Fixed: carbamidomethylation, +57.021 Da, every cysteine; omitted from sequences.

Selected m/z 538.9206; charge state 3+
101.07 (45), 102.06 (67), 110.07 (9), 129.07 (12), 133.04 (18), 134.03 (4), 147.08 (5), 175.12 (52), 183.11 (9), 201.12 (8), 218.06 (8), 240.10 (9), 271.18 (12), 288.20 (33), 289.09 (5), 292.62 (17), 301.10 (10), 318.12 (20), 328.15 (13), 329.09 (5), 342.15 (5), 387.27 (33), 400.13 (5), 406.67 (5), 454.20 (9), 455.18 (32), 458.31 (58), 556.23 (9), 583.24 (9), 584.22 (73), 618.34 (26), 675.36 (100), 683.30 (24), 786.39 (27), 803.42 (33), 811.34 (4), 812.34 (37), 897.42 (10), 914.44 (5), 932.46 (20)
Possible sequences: {"CR(cit)HEVEQGCAVLR": 0.90}
Precursor error: -0.2 ppm | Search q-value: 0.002 | Taxon: Homo sapiens | Precursor neutral mass: 1613.740 Da
Fragment matches: 101.07 [imm Q], 102.06 [imm E], 110.07 [imm H], 133.04 [a1], 175.12 [y1], 218.06 [internal-GC], 271.18 [y2-NH3], 288.20 [y2], 289.09 [internal-GCA], 292.62 [b4²⁺], 301.10 [b2-NH3], 318.12 [b2], 342.15 [b5²⁺], 387.27 [y3], 406.67 [b6²⁺], 455.18 [b3], 458.31 [y4], 556.23 [a4], 584.22 [b4], 618.34 [y5], 675.36 [y6], 683.30 [b5], 786.39 [y7-NH3], 803.42 [y7], 812.34 [b6], 932.46 [y8]

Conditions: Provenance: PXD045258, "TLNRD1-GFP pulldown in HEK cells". Sample origin: Homo sapiens. Peptides were generated by digestion with trypsin. The instrument in this experiment was Orbitrap Fusion Lumos; ions were fragmented by HCD.